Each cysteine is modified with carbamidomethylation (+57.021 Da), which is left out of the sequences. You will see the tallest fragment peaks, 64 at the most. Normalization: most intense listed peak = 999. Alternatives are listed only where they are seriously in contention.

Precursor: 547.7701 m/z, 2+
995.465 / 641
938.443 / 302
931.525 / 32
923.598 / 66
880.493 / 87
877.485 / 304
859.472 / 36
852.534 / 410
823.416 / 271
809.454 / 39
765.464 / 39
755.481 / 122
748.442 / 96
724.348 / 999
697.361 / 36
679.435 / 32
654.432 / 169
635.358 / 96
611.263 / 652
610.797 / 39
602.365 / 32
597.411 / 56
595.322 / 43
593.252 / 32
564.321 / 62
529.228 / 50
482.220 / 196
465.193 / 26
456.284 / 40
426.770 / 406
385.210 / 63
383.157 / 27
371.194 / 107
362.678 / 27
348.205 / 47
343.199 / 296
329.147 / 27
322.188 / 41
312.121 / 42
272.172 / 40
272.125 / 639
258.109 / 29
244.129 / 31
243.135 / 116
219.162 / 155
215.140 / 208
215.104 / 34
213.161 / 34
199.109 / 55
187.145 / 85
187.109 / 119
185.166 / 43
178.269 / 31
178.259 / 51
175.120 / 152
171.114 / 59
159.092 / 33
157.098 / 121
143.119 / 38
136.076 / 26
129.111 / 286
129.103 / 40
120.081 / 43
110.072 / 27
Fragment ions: 120.081 = Imm-F; 129.103 = a2; 157.098 = b2; 175.120 = y1; 185.166 = int VI-28; 187.109 = int DV-28; 213.161 = int VI; 215.104 = int DV; 215.140 = int IE-28; 243.135 = int IE; 244.129 = a3; 272.125 = b3; 322.188 = y2; 343.199 = a4; 362.678 = y5(2+); 371.194 = b4; 385.210 = int GDVI; 465.193 = y3-17; 482.220 = y3; 593.252 = y4-18; 611.263 = y4; 724.348 = y5; 823.416 = y6; 938.443 = y7; 995.465 = y8
Leading candidate: VGDVIECFR
Confidence in the match: 0.99
Could also be: n/a
Molecular formula: C47H75N13O15S
Calculated monoisotopic mass: 1093.5226 Da
Error: +2.8 ppm
Matched intensity: 61%
Cleavages seen: 8 of 8
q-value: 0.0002
Protein's organism: Rhizobium etli
Neutral mass: 1093.526 Da

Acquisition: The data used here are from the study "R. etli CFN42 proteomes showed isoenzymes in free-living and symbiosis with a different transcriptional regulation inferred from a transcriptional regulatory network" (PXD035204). The origin of the sample is Rhizobium etli CFN 42. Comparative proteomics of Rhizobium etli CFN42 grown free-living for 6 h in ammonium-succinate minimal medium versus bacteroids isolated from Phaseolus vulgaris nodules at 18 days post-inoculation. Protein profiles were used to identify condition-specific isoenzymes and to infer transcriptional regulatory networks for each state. Conditions of this sample: strain: CFN42; material: bacteroids from root nodules; setting: symbiosis with Phaseolus vulgaris; time: 18 days post-inoculation. For digestion, trypsin was used. The instrument in this experiment was LTQ; ions were fragmented by HCD.